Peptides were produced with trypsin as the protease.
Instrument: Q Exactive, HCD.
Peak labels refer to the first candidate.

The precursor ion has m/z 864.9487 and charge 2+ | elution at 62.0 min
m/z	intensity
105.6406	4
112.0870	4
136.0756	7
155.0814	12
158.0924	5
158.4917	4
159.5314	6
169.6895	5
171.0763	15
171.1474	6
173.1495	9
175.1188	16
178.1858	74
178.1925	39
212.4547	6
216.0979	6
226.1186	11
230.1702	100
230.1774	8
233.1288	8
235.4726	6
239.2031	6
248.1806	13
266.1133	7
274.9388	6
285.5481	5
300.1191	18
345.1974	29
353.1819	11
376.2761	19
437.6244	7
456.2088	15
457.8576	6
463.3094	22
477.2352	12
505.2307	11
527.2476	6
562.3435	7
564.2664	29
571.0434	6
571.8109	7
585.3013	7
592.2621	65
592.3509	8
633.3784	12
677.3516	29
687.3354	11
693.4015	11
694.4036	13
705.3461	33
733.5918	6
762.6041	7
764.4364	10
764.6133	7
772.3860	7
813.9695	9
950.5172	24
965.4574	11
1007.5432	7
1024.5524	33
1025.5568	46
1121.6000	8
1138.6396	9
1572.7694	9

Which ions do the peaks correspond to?
immonium Y at 136.0756; intact tag at 230.1702; b1+ at 345.1974; y1+ at 376.2761; y2+ at 463.3094; a2+ at 477.2352; b2+ at 505.2307; a3+ at 564.2664; b3+ at 592.2621; y3+ at 592.3509; a4+ at 677.3516; b4-H2O+ at 687.3354; y4+ at 693.4015; b4+ at 705.3461; y5+ at 764.4364; b6+ at 965.4574; y7+ at 1024.5524

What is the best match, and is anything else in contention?
[+229.1629]-DC[+57.0215]SLPYATESK[+229.1629]
Confidence: very strong, 99%
Next best: none

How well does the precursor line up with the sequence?
The computed m/z is 864.9476; the error is therefore +1.3 ppm.

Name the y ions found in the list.
y1, y2, y3, y4, y5 and y7.

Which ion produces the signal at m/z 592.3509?
mz=592.3509; ion=y3+; description=the last 3 residues (ESK), charge 1+